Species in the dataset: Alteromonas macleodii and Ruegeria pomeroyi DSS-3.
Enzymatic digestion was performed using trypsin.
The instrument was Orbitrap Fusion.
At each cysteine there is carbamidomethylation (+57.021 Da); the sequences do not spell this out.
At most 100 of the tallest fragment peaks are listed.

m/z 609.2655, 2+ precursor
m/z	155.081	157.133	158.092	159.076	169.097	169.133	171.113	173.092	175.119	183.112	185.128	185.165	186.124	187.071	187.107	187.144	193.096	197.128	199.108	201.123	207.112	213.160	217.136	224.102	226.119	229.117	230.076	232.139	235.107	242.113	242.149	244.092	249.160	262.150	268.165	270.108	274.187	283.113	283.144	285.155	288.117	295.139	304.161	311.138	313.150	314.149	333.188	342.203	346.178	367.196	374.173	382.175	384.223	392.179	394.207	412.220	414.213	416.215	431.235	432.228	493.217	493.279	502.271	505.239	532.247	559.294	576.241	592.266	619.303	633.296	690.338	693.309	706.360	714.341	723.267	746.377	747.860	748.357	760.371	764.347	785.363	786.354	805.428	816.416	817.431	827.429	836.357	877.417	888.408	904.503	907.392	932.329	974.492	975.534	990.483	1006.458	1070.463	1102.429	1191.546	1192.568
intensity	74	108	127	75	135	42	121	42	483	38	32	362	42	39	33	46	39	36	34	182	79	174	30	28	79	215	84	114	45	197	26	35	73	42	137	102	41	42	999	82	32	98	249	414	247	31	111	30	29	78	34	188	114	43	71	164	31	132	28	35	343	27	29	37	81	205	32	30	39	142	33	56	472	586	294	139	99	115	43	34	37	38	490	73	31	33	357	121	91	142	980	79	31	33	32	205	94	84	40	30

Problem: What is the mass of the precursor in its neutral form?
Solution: 1216.516 Da [(m/z − 1.00728) × 2].

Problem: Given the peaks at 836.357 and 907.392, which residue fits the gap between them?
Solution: Gap: 71.035 | Match: alanine (A) | Residue mass: 71.037

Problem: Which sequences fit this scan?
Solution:
1. FYALDDCGTR - 99%

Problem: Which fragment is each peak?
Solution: 175.12 y1, 333.19 y3, 493.22 y4, 723.27 y6, 836.36 y7, 907.39 y8, 1070.46 y9, 311.14 b2, 382.18 b3, 158.09 y1-17, 283.14 a2
Likely co-fragmented peptide: SGPAVVFGAGGAAR [z=2] - 242.11 b3, 313.15 b4, 412.22 b5, 431.24 y5, 502.27 y6, 559.29 y7, 706.36 y8, 805.43 y9, 904.50 y10, 975.53 y11